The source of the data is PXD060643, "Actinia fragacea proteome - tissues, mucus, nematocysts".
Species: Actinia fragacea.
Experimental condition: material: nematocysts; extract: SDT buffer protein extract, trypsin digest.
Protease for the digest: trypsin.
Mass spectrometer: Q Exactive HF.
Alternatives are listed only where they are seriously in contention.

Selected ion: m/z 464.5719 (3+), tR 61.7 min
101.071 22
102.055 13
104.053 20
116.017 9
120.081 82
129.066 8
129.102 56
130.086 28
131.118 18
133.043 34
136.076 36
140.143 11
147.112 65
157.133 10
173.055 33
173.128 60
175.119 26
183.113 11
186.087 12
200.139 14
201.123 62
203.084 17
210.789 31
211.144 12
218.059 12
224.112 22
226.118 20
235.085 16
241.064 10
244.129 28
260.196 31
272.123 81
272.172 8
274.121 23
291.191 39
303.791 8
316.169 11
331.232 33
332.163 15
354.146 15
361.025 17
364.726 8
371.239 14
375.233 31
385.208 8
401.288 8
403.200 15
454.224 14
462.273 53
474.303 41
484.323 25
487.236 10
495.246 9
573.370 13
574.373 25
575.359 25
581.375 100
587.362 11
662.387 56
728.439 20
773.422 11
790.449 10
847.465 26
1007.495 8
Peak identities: 147.112 y1; 260.196 y2; 331.232 y3; 462.273 y4; 575.359 y5; 662.387 y6; 790.449 y7; 847.465 y8; 1007.495 y9; 173.055 b2; 272.123 b3; 385.208 b4; 129.102 y1-H2O; 130.086 y1-NH3; 773.422 y7-NH3; 495.246 y9-H2O++; 244.129 a3; 316.169 internal LMA; 332.163 internal SLM; 403.200 internal SLMA; 101.071 immonium Q; 104.053 immonium M; 133.043 immonium C(cam)
Proposed peptides: {"DGVLC(+57.02)GQSLMALK": "99%"}
Modifications: carbamidomethylation on C5 | Formula: C58H102N16O19S2 | Precursor mass error: -0.7 ppm | Explained intensity: 42% | Bonds covered: 11 of 12 | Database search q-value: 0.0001